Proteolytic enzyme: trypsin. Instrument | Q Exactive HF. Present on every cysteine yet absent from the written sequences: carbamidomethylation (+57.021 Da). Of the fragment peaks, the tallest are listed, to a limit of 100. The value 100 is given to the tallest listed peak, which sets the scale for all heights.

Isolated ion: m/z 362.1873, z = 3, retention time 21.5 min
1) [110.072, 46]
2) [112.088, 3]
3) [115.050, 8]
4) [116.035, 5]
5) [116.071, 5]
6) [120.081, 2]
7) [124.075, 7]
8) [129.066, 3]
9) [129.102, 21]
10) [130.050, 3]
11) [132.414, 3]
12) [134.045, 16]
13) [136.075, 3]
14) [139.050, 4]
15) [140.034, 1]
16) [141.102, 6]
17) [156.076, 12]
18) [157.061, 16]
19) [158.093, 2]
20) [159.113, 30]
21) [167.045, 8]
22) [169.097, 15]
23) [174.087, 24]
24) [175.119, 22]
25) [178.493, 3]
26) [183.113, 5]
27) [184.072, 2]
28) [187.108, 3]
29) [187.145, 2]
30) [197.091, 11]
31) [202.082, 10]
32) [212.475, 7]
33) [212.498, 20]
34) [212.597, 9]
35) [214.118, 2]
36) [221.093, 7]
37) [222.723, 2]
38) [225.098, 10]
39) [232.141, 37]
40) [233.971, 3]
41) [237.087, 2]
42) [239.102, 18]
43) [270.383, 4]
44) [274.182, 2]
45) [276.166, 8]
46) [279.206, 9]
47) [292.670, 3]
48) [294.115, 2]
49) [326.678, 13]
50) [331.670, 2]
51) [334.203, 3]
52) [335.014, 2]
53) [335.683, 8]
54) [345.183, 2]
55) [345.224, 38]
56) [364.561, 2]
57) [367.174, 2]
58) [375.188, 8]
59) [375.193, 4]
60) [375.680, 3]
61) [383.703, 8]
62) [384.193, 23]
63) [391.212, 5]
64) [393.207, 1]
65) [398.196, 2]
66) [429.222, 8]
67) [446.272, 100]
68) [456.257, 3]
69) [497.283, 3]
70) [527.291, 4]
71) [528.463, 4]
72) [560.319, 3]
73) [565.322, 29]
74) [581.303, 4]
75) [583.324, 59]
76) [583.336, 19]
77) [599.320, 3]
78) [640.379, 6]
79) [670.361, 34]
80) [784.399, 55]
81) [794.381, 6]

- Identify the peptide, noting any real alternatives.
  NSVNSHTIGR (99%)

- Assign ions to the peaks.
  [(110.072, "imm(H)"), (112.088, "imm(R-NH3)"), (158.093, "y1-NH3"), (159.113, "internal-SV-CO"), (169.097, "internal-SV-H2O"), (174.087, "a2"), (175.119, "y1"), (184.072, "b2-H2O"), (187.108, "internal-SV"), (202.082, "b2"), (214.118, "internal-VN"), (225.098, "internal-SH"), (232.141, "y2"), (326.678, "y6-H2O++"), (335.683, "y6++"), (345.224, "y3"), (383.703, "y7-H2O++"), (384.193, "y7-NH3++"), (446.272, "y4"), (565.322, "y5-H2O"), (583.336, "y5"), (670.361, "y6"), (784.399, "y7")]

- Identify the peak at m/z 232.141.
  m/z 232.141 is identified as y2, representing the last 2 residues (GR), charge 1+.

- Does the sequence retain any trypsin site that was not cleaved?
  No missed sites.